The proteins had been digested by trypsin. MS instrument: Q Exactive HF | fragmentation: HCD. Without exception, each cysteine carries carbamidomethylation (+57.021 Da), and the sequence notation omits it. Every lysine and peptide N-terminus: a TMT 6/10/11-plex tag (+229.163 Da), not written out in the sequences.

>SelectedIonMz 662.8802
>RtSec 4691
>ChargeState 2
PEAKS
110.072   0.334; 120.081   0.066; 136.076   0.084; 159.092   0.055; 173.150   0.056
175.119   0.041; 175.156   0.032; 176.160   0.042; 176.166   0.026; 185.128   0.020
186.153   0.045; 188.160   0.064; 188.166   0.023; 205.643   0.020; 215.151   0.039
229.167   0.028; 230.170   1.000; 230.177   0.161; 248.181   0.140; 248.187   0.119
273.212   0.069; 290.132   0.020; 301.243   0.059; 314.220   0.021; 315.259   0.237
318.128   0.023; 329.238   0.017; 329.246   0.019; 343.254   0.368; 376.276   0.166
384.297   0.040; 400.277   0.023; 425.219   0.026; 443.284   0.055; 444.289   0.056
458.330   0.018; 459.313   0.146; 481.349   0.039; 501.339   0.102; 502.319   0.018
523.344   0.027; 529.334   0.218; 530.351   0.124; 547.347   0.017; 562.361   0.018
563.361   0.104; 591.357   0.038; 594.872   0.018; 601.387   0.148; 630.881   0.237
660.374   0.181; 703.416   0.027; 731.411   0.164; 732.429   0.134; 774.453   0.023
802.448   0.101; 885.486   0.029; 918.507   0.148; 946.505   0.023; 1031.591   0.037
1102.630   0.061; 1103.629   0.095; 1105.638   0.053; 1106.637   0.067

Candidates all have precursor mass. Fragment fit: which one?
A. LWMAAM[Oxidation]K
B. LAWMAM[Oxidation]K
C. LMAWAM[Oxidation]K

Answer: A
The counts of b and y ions that match are 6 for A, 4 for B and 4 for C.

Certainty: very strong, 99%
What each peak is: 159.092 (imm. W), 230.170 (intact tag), 315.259 (a1), 343.254 (b1), 376.276 (y1), 459.313 (y2-CH4SO), 501.339 (a2), 529.334 (b2), 530.351 (y3-CH4SO), 601.387 (y4-CH4SO), 630.881 (parent-CH4SO^2+), 660.374 (b3), 703.416 (a4), 731.411 (b4), 732.429 (y5-CH4SO), 774.453 (a5), 802.448 (b5), 885.486 (b6-CH4SO), 918.507 (y6-CH4SO)